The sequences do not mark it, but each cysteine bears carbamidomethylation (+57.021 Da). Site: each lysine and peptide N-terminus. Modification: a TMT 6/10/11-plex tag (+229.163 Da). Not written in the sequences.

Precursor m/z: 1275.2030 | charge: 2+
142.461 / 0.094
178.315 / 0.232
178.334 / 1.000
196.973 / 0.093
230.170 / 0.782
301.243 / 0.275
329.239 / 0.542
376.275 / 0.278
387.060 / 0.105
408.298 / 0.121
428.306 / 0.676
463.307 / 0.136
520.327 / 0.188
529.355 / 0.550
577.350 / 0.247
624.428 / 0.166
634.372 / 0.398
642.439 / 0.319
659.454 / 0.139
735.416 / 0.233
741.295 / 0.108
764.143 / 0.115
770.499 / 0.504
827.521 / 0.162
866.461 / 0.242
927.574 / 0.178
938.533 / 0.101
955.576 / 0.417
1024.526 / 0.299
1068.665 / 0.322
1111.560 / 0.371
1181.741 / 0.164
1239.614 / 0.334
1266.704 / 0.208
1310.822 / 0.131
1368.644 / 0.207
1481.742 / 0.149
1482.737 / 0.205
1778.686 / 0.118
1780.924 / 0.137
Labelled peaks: 230.170 whole tag; 301.243 a1; 329.239 b1; 376.275 y1; 428.306 b2; 463.307 y2; 520.327 y3; 529.355 b3; 577.350 y4; 624.428 b4-H2O; 634.372 y5; 642.439 b4; 735.416 y6; 770.499 b5; 827.521 b6; 866.461 y7; 955.576 b7; 1024.526 y9; 1068.665 b8; 1111.560 y10; 1181.741 b9; 1239.614 y11; 1266.704 precursor-NH3²⁺; 1481.742 y13; 1482.737 y13 13C
Best candidate: VVTLQGQIIEQSGTMTGGGSK [99%]
PTMs: only the fixed ones; Calculated mass: 2548.3936 Da; Mass error: -0.9 ppm; Explained intensity: 74%; Backbone bonds with an ion: 19 of 20; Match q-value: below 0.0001; Source protein: Structural maintenance of chromosomes protein 4 (SMC4, Q9NTJ3); Protein positions: 737-757; Observed mass: 2548.391 Da; Residues whose order the peaks leave open: G13-T14

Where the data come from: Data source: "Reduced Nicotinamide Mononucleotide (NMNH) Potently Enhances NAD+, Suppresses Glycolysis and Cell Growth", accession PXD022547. This one is from Homo sapiens. Cleavage enzyme: trypsin. Peptides were fragmented with HCD and the spectra were recorded on Orbitrap Fusion Lumos.